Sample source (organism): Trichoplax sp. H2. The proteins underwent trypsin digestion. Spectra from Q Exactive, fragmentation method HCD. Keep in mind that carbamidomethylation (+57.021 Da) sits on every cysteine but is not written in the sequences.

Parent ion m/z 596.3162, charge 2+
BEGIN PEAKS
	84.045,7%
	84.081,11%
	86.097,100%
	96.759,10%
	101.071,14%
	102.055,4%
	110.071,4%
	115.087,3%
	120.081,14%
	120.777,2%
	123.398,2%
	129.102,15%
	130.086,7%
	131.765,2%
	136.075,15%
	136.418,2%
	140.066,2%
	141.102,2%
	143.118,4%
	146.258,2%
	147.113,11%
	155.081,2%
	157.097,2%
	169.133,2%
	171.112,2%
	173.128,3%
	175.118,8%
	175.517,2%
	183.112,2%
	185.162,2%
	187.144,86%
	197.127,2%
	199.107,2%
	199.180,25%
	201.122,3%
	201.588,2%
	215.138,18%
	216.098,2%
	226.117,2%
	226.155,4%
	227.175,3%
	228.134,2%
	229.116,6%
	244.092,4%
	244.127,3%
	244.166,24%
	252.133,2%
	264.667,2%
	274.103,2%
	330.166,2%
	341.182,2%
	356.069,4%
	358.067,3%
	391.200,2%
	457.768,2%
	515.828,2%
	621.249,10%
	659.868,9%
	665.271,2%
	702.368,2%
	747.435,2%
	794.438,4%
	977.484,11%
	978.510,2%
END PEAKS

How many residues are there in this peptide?
Residue count: 11.

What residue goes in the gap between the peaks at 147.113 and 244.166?
The step is 97.053; proline (P) has residue mass 97.053 and matches it.

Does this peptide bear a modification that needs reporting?
Modifications to report: none.

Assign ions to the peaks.
147.11: y(1) +K
244.17: y(2) +P
747.44: y(7)
977.48: y(9) +DD
215.14: b(2) +TL
330.17: b(3) +D
129.10: y(1)-H2O
130.09: y(1)-NH3
226.16: y(2)-H2O
197.13: b(2)-H2O
187.14: a(2)
201.12: internal LD-CO
226.12: internal TAA-H2O
229.12: internal LD
244.13: internal TAA
391.20: internal FTAA
84.08: Imm-K-NH3
86.10: Imm-L/I
120.08: Imm-F

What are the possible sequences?
TLDDFTAAIPK
Confidence: 99%

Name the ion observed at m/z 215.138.
m/z 215.138 is labelled b(2), which refers to the first 2 residues (TL), charge 1+.

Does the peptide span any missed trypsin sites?
No, none.

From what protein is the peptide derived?
Uncharacterized protein (TRIADDRAFT_31258, B3S8V4, Trichoplax adhaerens), residues 96 to 106.

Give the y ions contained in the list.
y1, y2, y7 and y9.